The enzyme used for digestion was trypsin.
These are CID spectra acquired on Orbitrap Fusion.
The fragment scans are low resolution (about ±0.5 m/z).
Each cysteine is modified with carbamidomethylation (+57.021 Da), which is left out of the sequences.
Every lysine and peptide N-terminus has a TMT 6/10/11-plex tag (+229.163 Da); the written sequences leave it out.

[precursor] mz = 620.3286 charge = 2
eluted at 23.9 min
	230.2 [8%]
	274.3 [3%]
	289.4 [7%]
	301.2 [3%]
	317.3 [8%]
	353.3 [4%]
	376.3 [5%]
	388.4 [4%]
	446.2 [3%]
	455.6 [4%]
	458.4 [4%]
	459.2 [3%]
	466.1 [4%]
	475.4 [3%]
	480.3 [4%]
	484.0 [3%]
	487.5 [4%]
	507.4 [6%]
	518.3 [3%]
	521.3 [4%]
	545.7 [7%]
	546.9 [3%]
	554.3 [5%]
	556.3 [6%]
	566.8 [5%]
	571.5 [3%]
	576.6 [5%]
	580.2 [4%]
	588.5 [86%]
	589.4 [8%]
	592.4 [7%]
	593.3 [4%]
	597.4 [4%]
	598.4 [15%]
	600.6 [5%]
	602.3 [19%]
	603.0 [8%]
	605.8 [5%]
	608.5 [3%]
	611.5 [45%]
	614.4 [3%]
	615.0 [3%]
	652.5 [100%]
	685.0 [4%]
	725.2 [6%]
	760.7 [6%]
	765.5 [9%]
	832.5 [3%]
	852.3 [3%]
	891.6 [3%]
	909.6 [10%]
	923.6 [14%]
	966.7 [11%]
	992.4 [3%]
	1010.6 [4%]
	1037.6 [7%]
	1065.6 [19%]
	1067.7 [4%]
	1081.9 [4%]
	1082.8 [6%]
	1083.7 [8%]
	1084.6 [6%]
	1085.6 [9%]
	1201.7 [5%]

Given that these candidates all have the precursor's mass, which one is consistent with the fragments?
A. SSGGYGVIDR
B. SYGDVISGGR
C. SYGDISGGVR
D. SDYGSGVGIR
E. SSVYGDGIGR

C, that is, SYGDISGGVR. b and y ions with a match: 4 for A, 9 for B, 14 for C, 5 for D and 3 for E.

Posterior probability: 0.99
Peaks accounted for:
- y2, 274.3
- a1, 289.4
- b1, 317.3
- y4, 388.4
- y5-NH3, 458.4
- y5, 475.4
- b2, 480.3
- y6-NH3, 571.5
- y6, 588.5
- y6 13C, 589.4
- precursor-H2O 2+, 611.5
- b4, 652.5
- b5, 765.5
- b7-H2O, 891.6
- b7, 909.6
- y9, 923.6
- b8, 966.7
- b9, 1065.6